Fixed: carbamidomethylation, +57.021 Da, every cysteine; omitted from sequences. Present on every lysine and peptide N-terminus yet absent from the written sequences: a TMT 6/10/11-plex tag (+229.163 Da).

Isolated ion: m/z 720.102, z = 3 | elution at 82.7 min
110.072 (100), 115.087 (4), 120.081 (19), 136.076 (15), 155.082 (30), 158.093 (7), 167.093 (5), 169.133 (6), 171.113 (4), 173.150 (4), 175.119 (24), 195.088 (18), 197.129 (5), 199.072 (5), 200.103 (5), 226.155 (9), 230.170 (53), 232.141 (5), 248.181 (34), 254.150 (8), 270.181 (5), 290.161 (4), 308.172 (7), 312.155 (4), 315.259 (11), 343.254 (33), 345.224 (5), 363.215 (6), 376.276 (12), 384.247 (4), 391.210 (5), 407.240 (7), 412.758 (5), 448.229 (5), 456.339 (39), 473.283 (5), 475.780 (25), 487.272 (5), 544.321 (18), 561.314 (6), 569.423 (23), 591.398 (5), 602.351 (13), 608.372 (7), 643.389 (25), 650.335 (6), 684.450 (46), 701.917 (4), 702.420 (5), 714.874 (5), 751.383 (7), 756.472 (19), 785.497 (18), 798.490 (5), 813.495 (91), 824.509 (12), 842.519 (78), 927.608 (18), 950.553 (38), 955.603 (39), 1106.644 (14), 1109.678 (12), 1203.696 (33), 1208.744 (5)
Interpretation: LILDTGLPGVHGLVAQLGR
Reliability: secure
Not ruled out: n/a
PTMs: only the fixed ones
Elemental formula: C95[13C]4H169N26[15N]O26
Theoretical neutral mass: 2157.2837 Da
Intensity explained: 84%
Bonds covered: 18 of 18
Order not shown by the fragments: none
Ion assignments: 110.072 -> H immonium; 813.495 -> y(8); 842.519 -> b(6); 230.170 -> tag ion; 684.450 -> b(4); 955.603 -> b(7); 456.339 -> b(2); 950.553 -> y(9); 343.254 -> b(1); 1203.696 -> y(12); 155.082 -> int PG; 643.389 -> y(6); 475.780 -> y(9)(2+); 175.119 -> y(1); 569.423 -> b(3); 756.472 -> y(7); 927.608 -> a(7); 785.497 -> b(5); 195.088 -> int HG; 544.321 -> y(5); 1106.644 -> y(11); 602.351 -> y(12)(2+); 1109.678 -> b(9); 824.509 -> b(6)-18; 315.259 -> a(1); 254.150 -> int PGV; 407.240 -> int VHGL; 308.172 -> int HGL; 158.093 -> y(1)-17; 561.314 -> int PGVHGL; 448.229 -> int PGVHG; 391.210 -> int PGVH; 473.283 -> y(4); 200.103 -> int AQ; 232.141 -> y(2); 167.093 -> int HG-28; 270.181 -> int GLV; 1208.744 -> b(10); 345.224 -> y(3); 702.420 -> b(12)(2+) M+1; 701.917 -> b(12)(2+); 171.113 -> int GL

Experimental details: The sample was prepared from Synechococcus elongatus PCC 7942 = FACHB-805. The protease here was trypsin.